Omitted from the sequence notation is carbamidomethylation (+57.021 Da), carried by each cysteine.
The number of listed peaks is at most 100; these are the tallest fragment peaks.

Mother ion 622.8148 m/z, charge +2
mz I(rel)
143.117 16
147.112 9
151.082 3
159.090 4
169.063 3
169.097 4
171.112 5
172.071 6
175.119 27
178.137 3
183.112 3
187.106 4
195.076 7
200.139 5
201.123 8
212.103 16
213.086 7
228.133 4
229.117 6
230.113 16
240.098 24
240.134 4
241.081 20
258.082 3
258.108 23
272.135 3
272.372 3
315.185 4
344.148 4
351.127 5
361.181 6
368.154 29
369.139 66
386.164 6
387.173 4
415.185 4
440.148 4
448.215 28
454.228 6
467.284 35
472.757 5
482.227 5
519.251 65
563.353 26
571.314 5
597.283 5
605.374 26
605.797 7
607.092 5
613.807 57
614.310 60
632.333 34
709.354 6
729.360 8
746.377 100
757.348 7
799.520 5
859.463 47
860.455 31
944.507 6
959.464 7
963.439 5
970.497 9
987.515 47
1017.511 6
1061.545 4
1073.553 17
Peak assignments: [(175.119, "y1 +R"), (361.181, "y3 +GE"), (448.215, "y4 +S"), (519.251, "y5 +A"), (632.333, "y6 +L"), (746.377, "y7 +N"), (859.463, "y8 +I"), (987.515, "y9 +Q"), (258.108, "b2 +QE"), (386.164, "b3 +Q"), (729.360, "y7-NH3"), (970.497, "y9-NH3"), (240.098, "b2-H2O"), (241.081, "b2-NH3"), (368.154, "b3-H2O"), (369.139, "b3-NH3"), (482.227, "b4-NH3"), (709.354, "b6-NH3"), (230.113, "a2"), (613.807, "parent-H2O++"), (200.139, "internal IN-CO"), (228.133, "internal IN"), (614.310, "parent-H2O++ isotope")]
Call: QEQINLASGER [99%]
Molecular formula: C50H85N17O20
Calculated mass: 1243.6157 Da
Error: -0.5 ppm
Share of listed intensity explained: 66%
Bond coverage: 8 of 10
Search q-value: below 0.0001
Protein match: Putative membrane protein with protease subunit (Bd2675, Q6MJU3)
Residues: 199-209
Precursor neutral mass: 1243.615 Da

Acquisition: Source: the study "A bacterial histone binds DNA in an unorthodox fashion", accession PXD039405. The digest was prepared with trypsin. Fragmentation used: HCD.